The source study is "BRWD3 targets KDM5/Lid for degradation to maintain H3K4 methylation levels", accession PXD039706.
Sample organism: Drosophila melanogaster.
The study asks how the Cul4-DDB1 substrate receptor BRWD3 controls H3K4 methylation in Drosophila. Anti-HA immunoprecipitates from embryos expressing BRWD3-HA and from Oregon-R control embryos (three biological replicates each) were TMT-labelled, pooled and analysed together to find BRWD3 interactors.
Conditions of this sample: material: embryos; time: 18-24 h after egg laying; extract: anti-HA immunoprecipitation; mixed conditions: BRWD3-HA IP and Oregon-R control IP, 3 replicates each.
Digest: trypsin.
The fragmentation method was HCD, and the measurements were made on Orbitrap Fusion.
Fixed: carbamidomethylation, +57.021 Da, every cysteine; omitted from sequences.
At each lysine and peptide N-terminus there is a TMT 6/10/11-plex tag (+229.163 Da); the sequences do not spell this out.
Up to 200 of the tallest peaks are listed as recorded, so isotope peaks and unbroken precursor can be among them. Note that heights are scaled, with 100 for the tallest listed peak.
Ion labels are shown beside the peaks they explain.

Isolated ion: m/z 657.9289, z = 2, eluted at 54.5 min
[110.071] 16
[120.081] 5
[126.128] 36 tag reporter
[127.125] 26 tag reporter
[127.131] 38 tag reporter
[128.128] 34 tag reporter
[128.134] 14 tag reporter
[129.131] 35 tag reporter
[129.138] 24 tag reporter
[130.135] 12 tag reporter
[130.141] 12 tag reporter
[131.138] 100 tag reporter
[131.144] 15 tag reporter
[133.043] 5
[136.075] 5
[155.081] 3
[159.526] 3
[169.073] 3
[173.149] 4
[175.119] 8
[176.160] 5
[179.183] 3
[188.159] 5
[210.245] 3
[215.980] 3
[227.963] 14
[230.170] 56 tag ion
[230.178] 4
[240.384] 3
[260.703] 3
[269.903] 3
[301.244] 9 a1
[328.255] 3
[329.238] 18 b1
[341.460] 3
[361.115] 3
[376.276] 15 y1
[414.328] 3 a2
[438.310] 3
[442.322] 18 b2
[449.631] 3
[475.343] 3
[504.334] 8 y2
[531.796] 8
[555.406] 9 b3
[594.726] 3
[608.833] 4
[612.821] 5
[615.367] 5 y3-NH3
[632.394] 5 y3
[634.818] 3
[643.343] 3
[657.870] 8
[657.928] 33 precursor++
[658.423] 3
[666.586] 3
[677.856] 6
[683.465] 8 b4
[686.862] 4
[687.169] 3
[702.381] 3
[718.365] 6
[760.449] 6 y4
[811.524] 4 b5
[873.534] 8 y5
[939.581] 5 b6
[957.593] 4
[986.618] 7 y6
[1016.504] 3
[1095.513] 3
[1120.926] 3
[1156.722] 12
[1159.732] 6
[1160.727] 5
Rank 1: VLLQQQK
Est. probability: 99%
Lower-ranked matches: none
Mods: only the fixed ones
Monoisotopic mass: 1313.8437 Da
Matched intensity: 73%
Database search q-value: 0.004
Peptide ends: one end was not made by the enzyme
Stretches of unproven order: none